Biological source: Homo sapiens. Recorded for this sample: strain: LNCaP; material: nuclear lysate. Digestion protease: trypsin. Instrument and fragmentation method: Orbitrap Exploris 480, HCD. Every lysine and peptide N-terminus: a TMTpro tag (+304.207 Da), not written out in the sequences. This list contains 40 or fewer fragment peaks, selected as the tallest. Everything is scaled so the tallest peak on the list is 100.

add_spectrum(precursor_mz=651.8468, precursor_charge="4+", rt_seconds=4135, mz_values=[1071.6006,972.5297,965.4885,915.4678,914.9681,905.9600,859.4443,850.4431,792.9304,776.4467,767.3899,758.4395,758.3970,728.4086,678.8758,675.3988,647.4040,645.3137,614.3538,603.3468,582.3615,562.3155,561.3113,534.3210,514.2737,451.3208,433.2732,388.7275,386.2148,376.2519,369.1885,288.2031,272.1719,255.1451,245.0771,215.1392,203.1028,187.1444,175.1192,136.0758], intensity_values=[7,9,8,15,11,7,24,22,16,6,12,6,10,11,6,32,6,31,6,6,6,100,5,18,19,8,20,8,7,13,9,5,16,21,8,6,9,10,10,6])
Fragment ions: 175.1192 y1; 272.1719 y2; 386.2148 y3; 514.2737 y4; 645.3137 y5; 758.3970 y6; 859.4443 y7; 972.5297 y8; 1071.6006 y9; 614.3538 y10²⁺; 678.8758 y11²⁺; 728.4086 y12²⁺; 792.9304 y13²⁺; 850.4431 y14²⁺; 914.9681 y15²⁺; 965.4885 y16²⁺; 376.2519 b1; 433.2732 b2; 562.3155 b3; 675.3988 b4; 776.4467 b5; 767.3899 b11²⁺; 255.1451 y2-NH3; 369.1885 y3-NH3; 905.9600 y15-H2O²⁺; 758.4395 b5-H2O; 534.3210 a3; 647.4040 a4; 187.1444 internal LT-CO; 215.1392 internal LT; 245.0771 internal ED; 915.4678 y15²⁺ 13C
Suggested sequence: AGELTEDEVERVITIMQNPR
Confidence: 99%
Mods: only the fixed ones | Chemical formula: C104[13C]7H187N29[15N]2O38S | Precursor mass error: +1.2 ppm | Bonds covered: 19 of 19 | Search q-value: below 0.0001 | From protein: Small ribosomal subunit protein uS13 (RPS18, P62269) | Organism: Homo sapiens | Order taken from the database: none